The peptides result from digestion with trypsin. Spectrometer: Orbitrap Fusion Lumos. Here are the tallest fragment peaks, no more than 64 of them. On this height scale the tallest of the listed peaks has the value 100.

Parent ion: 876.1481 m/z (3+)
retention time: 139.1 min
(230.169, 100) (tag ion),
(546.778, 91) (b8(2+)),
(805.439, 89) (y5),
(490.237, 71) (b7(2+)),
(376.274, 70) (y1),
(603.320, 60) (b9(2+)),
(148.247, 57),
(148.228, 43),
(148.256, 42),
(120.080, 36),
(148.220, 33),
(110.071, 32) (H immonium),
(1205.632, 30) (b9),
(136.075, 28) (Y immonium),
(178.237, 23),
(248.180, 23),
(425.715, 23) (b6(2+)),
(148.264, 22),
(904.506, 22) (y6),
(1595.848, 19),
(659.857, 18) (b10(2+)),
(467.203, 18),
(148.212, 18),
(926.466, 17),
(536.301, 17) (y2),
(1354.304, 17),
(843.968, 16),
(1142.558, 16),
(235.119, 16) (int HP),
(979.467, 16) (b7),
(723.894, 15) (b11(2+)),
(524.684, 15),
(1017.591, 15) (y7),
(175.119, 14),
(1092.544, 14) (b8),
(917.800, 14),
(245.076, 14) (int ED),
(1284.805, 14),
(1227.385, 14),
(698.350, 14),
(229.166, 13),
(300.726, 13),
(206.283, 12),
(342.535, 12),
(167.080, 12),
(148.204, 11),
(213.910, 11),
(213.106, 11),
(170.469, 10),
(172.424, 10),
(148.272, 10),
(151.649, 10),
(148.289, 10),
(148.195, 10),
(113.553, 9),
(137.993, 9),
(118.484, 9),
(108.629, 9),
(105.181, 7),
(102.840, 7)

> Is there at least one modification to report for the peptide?
Yes. Modification(s): a TMT 6/10/11-plex tag on the N-terminus, carbamidomethylation on C18 and a TMT 6/10/11-plex tag on K19.

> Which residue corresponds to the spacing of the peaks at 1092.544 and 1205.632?
The peaks are 113.088 apart, matching leucine or isoleucine (L/I) with residue mass 113.084.

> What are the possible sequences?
{"(tmt)-AHPAEDEILIQYLVPATC(cam)K(tmt)": "almost certain, 99%"}